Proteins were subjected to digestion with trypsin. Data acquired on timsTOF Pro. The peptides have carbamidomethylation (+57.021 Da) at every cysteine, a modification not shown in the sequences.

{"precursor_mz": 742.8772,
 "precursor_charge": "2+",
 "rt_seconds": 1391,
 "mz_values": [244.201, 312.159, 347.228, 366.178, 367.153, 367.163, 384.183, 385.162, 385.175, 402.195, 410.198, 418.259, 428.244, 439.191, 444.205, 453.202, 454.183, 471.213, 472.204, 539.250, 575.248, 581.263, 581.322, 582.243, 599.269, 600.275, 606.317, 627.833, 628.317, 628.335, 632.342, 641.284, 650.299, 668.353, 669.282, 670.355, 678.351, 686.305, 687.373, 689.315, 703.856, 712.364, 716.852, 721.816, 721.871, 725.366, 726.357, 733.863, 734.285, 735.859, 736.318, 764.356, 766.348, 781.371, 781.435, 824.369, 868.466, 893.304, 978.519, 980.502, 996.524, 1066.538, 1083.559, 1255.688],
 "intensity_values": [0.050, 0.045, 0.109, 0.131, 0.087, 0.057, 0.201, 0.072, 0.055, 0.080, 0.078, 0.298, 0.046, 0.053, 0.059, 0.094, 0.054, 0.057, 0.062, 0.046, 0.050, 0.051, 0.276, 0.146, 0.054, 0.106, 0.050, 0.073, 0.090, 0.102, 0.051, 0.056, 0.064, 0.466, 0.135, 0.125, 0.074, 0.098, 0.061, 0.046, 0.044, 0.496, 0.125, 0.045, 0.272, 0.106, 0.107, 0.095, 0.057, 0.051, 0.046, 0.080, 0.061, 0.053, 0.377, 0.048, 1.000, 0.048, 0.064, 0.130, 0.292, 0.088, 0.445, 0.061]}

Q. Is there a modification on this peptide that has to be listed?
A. Yes. Modification entry: carbamylation on K3.

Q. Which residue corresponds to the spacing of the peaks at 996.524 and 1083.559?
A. The peaks are 87.035 apart, matching serine (S) with residue mass 87.032.

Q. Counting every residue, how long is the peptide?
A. Number of residues: 13.

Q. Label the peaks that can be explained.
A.
y(3) +SLK 347.23
y(4) +A 418.26
y(5) +Y 581.32
y(6) +S 668.35
y(7) +L 781.44
y(8) +S 868.47
y(9) +Q 996.52
y(10) +S 1083.56
y(11)^2 +K[Carbamyl] 627.83
y(12)^2 +T 678.35
b(3) +ETK[Carbamyl] 402.20
y(9)-H2O 978.52
y(10)-NH3 1066.54
b(3)-H2O 384.18
b(3)-NH3 385.18
b(4)-H2O 471.21
b(4)-NH3 472.20
b(5)-H2O 599.27
b(6)-H2O 686.31
b(8)-NH3^2 444.21
p-H2O^2 733.86
y(11)^2 iso1 628.34

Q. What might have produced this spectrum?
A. ETK[Carbamyl]SQSLSYASLK, probability 0.90

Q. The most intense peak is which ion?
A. m/z 868.466 is identified as y(8), representing the last 8 residues (SLSYASLK), charge 1+.

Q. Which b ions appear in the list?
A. b3.

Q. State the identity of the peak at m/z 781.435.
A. The ion observed at m/z 781.435 is y(7). It represents the last 7 residues (LSYASLK), charge 1+.